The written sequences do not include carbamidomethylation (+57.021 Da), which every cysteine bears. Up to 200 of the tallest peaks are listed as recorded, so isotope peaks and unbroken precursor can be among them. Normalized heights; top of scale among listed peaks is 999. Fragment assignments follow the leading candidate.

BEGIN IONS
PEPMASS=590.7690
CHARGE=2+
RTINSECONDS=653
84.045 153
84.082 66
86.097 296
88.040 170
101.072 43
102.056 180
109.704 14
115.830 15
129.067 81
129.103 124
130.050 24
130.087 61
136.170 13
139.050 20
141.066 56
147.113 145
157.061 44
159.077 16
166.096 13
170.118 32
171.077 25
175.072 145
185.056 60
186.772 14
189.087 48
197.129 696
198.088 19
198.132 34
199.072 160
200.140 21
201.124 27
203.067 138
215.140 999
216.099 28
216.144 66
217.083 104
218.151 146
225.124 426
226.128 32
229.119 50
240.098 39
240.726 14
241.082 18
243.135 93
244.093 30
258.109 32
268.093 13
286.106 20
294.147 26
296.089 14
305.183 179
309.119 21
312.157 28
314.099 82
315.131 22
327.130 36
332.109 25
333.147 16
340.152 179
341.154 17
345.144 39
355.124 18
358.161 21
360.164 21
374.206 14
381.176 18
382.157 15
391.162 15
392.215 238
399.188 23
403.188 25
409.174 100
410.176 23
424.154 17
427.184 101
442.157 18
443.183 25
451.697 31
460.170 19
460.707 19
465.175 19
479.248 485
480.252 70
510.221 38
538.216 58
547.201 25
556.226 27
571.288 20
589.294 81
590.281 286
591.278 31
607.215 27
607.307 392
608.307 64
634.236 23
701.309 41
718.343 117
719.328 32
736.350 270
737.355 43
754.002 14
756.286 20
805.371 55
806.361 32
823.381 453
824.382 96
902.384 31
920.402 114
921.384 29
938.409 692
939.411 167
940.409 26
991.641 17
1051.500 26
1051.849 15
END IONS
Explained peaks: 147.11 y1+; 218.15 y2+; 305.18 y3+; 392.22 y4+; 479.25 y5+; 607.31 y6+; 736.35 y7+; 823.38 y8+; 938.41 y9+; 1051.50 y10+; 243.14 b2+; 358.16 b3+; 129.10 y1-H2O+; 130.09 y1-NH3+; 200.14 y2-H2O+; 201.12 y2-NH3+; 374.21 y4-H2O+; 718.34 y7-H2O+; 719.33 y7-NH3+; 360.16 y7-NH3++; 805.37 y8-H2O+; 806.36 y8-NH3+; 403.19 y8-H2O++; 920.40 y9-H2O+; 921.38 y9-NH3+; 460.71 y9-H2O++; 225.12 b2-H2O+; 340.15 b3-H2O+; 427.18 b4-H2O+; 556.23 b5-H2O+; 102.06 a1+; 215.14 a2+; 141.07 SA-H2O internal; 157.06 SS-H2O internal; 159.08 SA internal; 175.07 SS internal; 185.06 DS-H2O internal; 189.09 SE-CO internal; 198.09 QS-H2O internal; 199.07 SE-H2O internal; 203.07 DS internal; 216.10 QS internal; 217.08 SE internal; 229.12 LD internal; 240.10 EQ-H2O internal; 258.11 EQ internal; 314.10 DSE-H2O internal; 327.13 SEQ-H2O internal; 332.11 DSE internal; 345.14 SEQ internal; 460.17 DSEQ internal; 84.05 immonium E-H2O; 84.08 immonium K-NH3; 86.10 immonium L/I; 88.04 immonium D; 101.07 immonium Q; 216.14 a2+ isotope; 226.13 b2-H2O+ isotope; 341.15 b3-H2O+ isotope; 480.25 y5+ isotope; 608.31 y6+ isotope; 737.36 y7+ isotope; 824.38 y8+ isotope; 939.41 y9+ isotope; 940.41 y9+ 2nd isotope
Proposed sequence: ELDSEQSSSAK - 99%
PTMs: none
Elemental formula: C46H77N13O23
Theoretical neutral mass: 1179.5255 Da
Cleavages seen: 10 of 10
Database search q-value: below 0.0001
From protein: Chromosome 1, complete genome (FG01215.1, I1RCB2)
Protein positions: 190-200
Precursor neutral mass: 1179.523 Da

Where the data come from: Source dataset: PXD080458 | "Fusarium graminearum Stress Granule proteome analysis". Taxon: Fusarium graminearum. Sample details: extract: stress granule-enriched fraction. The enzyme used for digestion was trypsin. Data were collected on Q Exactive.